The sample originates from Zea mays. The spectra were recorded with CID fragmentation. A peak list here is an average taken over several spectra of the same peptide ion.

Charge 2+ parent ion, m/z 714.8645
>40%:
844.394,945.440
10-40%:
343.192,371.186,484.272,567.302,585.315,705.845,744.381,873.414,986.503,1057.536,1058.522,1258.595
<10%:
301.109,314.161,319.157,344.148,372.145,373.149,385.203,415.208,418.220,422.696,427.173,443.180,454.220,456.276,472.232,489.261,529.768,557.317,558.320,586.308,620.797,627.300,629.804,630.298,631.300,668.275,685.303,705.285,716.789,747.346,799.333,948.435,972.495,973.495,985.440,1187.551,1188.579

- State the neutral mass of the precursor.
  The expression (m/z − 1.00728) × 2 evaluates to 1427.714 Da.

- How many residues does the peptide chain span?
  Its length is 14 residues.

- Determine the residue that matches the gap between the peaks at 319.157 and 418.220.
  The gap comes to 99.063. The residue that fits is valine (V), residue mass 99.068.

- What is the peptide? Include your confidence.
  AVAEITPEEAVGDK, very high, 99%

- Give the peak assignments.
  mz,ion
319.157,y3
343.192,a4
371.186,b4
415.208,internal-AEIT
418.220,y4
422.696,y8^2+
427.173,internal-PEEA
456.276,a5
472.232,y5-NH3
484.272,b5
489.261,y5
529.768,y10^2+
557.317,a6
567.302,b6-H2O
585.315,b6
620.797,y12-H2O^2+
629.804,y12^2+
705.845,parent-H2O^2+
747.346,y7
844.394,y8
945.440,y9
1058.522,y10
1187.551,y11
1258.595,y12